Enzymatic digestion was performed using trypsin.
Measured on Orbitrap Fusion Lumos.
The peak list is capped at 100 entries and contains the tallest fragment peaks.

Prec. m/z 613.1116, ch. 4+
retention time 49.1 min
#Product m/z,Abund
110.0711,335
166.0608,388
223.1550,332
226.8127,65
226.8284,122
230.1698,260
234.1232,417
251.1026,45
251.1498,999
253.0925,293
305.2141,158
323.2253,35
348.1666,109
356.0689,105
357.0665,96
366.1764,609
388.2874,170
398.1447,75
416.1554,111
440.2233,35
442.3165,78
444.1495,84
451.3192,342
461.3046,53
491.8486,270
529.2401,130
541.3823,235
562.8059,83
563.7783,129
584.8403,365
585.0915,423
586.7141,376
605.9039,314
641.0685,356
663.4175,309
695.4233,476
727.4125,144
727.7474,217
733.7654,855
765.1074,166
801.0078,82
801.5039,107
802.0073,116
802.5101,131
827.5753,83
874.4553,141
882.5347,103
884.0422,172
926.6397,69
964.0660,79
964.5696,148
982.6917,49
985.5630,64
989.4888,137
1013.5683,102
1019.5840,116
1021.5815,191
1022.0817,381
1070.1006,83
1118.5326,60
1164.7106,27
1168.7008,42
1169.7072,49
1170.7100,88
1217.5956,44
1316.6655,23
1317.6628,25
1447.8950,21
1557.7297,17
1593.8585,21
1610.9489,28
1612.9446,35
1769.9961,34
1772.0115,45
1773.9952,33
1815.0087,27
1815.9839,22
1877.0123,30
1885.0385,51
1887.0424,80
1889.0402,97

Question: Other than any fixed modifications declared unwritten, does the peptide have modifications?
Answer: Yes. Mods: a TMTpro tag on K6, a TMTpro tag on K11 and a TMTpro tag on K12.

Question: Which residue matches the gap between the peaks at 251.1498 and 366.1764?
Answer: For a gap of 115.0266, the match is aspartate (D), with residue mass 115.0269.

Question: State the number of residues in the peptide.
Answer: The peptide has 12 residues.

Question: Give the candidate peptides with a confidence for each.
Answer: LHDYYK[+304.2071]DEVVK[+304.2071]K[+304.2071]
Match confidence: confident
Alternatives: none close

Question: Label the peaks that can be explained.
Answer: {"110.0711": "immonium H", "223.1550": "a2", "251.1498": "b2", "253.0925": "HD internal", "305.2141": "intact tag", "348.1666": "b3-H2O", "366.1764": "b3", "416.1554": "HDY internal", "442.3165": "y2^2", "451.3192": "y1", "491.8486": "y3^2", "529.2401": "b4", "541.3823": "y4^2", "562.8059": "b6^2", "584.8403": "y11^4", "585.0915": "y11^4 M+1", "586.7141": "y7^3", "605.9039": "y5^2", "641.0685": "y8^3", "663.4175": "y6^2", "695.4233": "y9^3", "733.7654": "y10^3", "982.6917": "y3"}